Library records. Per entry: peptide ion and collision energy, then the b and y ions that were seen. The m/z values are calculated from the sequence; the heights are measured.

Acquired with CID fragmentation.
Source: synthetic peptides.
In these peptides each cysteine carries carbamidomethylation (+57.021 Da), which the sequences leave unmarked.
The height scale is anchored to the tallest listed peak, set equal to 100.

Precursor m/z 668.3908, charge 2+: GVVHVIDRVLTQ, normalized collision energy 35
248.124, 18 = y2
256.166, 1 = b3
303.192, 1 = b6 2+
361.208, 5 = y3
366.206, 2 = y6 2+
393.224, 22 = b4
438.756, 13 = b8 2+
460.277, 2 = y4
472.282, 1 = y8 2+
488.290, 38 = b9 2+
492.293, 50 = b5
540.812, 71 = y9 2+
544.832, 53 = b10 2+
590.346, 20 = y10 2+
595.356, 49 = b11 2+
605.377, 14 = b6
616.378, 22 = y5
639.880, 14 = y11 2+
720.404, 15 = b7
731.405, 25 = y6
844.489, 100 = y7
876.505, 10 = b8
943.557, 52 = y8
975.573, 22 = b9
1080.616, 14 = y9
1088.657, 56 = b10
1179.684, 1 = y10
1189.705, 17 = b11
1278.753, 1 = y11

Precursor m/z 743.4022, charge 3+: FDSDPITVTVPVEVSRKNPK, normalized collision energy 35
244.166, 1 = y2
263.103, 5 = b2
350.135, 1 = b3
358.208, 1 = y3
365.222, 1 = y6 2+
414.756, 1 = y7 2+
465.162, 10 = b4
479.277, 1 = y8 2+
486.303, 1 = y4
562.214, 1 = b5
577.338, 4 = y10 2+
626.872, 5 = y11 2+
642.405, 1 = y5
675.298, 4 = b6
677.396, 16 = y12 2+
726.930, 10 = y13 2+
729.437, 2 = y6
776.346, 2 = b7
777.454, 22 = y14 2+
828.505, 1 = y7
833.996, 3 = y15 2+
871.952, 1 = b16 2+
875.415, 4 = b8
882.523, 100 = y16 2+
935.999, 1 = b17 2+
940.036, 13 = y17 2+
957.548, 1 = y8
976.462, 2 = b9
983.552, 57 = y18 2+
993.021, 4 = b18 2+
1041.066, 10 = y19 2+
1041.547, 14 = b19 2+
1056.616, 1 = y9
1075.531, 1 = b10
1153.669, 1 = y10
1172.583, 1 = b11
1252.737, 1 = y11
1353.785, 1 = y12
1400.694, 1 = b13

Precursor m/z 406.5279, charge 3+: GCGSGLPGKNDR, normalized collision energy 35
145.577, 1 = y2 2+
175.119, 7 = y1
218.059, 100 = b2
266.646, 1 = y4 2+
275.081, 9 = b3
290.146, 1 = y2
295.156, 1 = y5 2+
343.683, 20 = y6 2+
362.113, 5 = b4
400.225, 1 = y7 2+
419.134, 1 = b5
428.735, 28 = y8 2+
464.719, 1 = b10 2+
522.232, 5 = b11 2+
532.218, 3 = b6
532.284, 3 = y4
580.777, 1 = y11 2+
589.305, 1 = y5
629.271, 1 = b7
686.293, 11 = b8
686.358, 11 = y6
799.442, 1 = y7
814.388, 1 = b9
856.464, 1 = y8

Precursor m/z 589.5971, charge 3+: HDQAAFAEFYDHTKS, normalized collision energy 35
168.100, 1 = y3 2+
191.079, 2 = b3 2+
234.145, 5 = y2
236.629, 7 = y4 2+
253.093, 13 = b2
262.117, 3 = b5 2+
294.143, 1 = y5 2+
335.193, 24 = y3
335.651, 24 = b6 2+
371.169, 21 = b7 2+
375.674, 5 = y6 2+
381.152, 4 = b3
435.691, 12 = b8 2+
449.209, 26 = y7 2+
452.189, 16 = b4
472.251, 19 = y4
509.225, 7 = b9 2+
513.730, 11 = y8 2+
523.226, 88 = b5
549.249, 14 = y9 2+
622.783, 10 = y10 2+
648.270, 1 = b11 2+
658.301, 4 = y11 2+
670.294, 100 = b6
693.820, 9 = y12 2+
741.331, 64 = b7
750.342, 60 = y6
757.849, 8 = y13 2+
767.323, 49 = b13 2+
815.363, 35 = y14 2+
831.371, 42 = b14 2+
870.374, 92 = b8
897.410, 44 = y7
1017.442, 18 = b9
1026.453, 20 = y8
1097.490, 9 = y9
1180.506, 2 = b10
1244.558, 2 = y10
1295.533, 6 = b11
1315.595, 1 = y11
1386.632, 1 = y12
1432.592, 1 = b12